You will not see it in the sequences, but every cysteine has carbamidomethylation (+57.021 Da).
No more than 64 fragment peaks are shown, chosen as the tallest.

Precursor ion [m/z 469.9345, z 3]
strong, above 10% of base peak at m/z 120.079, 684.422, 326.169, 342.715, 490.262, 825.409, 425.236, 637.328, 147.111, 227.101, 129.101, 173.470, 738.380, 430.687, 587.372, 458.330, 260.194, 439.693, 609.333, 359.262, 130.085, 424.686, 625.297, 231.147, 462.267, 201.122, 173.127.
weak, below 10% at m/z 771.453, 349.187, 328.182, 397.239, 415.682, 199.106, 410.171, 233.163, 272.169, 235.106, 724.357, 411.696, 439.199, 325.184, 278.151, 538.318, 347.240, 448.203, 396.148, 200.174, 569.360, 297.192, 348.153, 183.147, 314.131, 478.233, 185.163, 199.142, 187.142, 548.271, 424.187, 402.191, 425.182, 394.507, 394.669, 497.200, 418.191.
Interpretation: KVDFFSPEVVIK, almost certain, 99%
Molecular formula: C68H106N14O18; Intensity explained: 65%; Bond coverage: 8 of 11; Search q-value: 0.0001
Assignments: 120.079: imm F; 129.101: y1-18; 130.085: y1-17; 147.111: y1; 199.106: PE-28 internal; 199.142: VV internal; 200.174: a2; 227.101: PE internal; 235.106: FS internal; 260.194: y2; 314.131: SPE internal; 325.184: b3-18; 326.169: b3-17; 328.182: EVV internal; 342.715: y6^2; 359.262: y3; 425.236: PEVV internal; 458.330: y4; 462.267: a4; 490.262: b4; 497.200: DFFS internal; 538.318: PEVVI internal; 569.360: y5-18; 587.372: y5; 609.333: a5; 637.328: b5; 684.422: y6; 724.357: b6; 771.453: y7

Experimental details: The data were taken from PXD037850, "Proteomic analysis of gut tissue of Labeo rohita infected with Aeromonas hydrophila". The biological source of the sample is Labeo rohita. SDS lysis, FASP trypsin digestion, C18 tip cleanup; 1 ug peptides on Easy-nLC 1200 with Orbitrap Fusion, 120 min gradient, DDA, label-free quantification. Experimental condition: material: intestine tissue; treatment: vehicle (PBS injection); time: 48 hours post infection. The protease here was trypsin. Spectra from Orbitrap Fusion, fragmentation method HCD.